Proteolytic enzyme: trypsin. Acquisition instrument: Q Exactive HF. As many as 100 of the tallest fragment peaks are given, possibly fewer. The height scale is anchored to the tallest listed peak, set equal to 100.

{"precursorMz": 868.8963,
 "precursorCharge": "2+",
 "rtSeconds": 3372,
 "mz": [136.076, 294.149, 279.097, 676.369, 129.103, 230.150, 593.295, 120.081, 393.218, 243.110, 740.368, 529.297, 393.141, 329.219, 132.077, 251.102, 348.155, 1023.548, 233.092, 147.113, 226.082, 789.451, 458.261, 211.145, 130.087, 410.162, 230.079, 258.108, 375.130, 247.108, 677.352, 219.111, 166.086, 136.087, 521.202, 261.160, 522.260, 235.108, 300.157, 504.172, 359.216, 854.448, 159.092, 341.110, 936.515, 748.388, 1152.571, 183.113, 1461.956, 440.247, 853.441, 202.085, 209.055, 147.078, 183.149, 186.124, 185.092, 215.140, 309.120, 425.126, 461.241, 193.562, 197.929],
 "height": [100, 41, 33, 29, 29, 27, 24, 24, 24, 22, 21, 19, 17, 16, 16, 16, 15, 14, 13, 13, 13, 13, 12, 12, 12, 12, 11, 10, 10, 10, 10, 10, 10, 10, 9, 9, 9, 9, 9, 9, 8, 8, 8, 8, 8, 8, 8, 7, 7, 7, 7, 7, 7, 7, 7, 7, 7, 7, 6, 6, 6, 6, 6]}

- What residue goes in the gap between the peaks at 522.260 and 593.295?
  gap=71.035; residue=alanine (A); residue mass=71.037

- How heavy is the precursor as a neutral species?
  That works out to 1735.778 Da: (m/z − 1.00728) × 2.

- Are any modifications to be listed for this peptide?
  Yes. To be listed: oxidation on M13.

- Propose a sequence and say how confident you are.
  1) YDNQESFLFAEVM(ox)K [0.99]

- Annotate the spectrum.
  imm(F)	120.08
y1-18	129.10
y1-17	130.09
imm(Y)	136.08
y1	147.11
int. FA	219.11
int. DN	230.08
y2-64	230.15
int. SF	235.11
int. NQ	243.11
a2	251.10
int. QE	258.11
int. FL	261.16
b2	279.10
y2	294.15
int. AEV	300.16
y3-64	329.22
int. FAE	348.16
b3-18	375.13
b3	393.14
y3	393.22
y4-64	458.26
int. LFAE	461.24
b4-17	504.17
b4	521.20
y4	522.26
y5-64	529.30
y5	593.30
y6-64	676.37
y6	740.37
y7-64	789.45
y7	853.44
y8-64	936.52
y9-64	1023.55

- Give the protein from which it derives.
  Probable mannosyl-oligosaccharide alpha-1,2-mannosidase 1B (mns1B, Q4WRZ5, Aspergillus fumigatus), residues 454 to 467 (other genes whose proteins hold it: 3).

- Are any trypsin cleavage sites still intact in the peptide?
  The peptide contains none.

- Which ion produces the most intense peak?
  The annotation at m/z 136.076 is imm(Y), which stands for the immonium ion of tyrosine.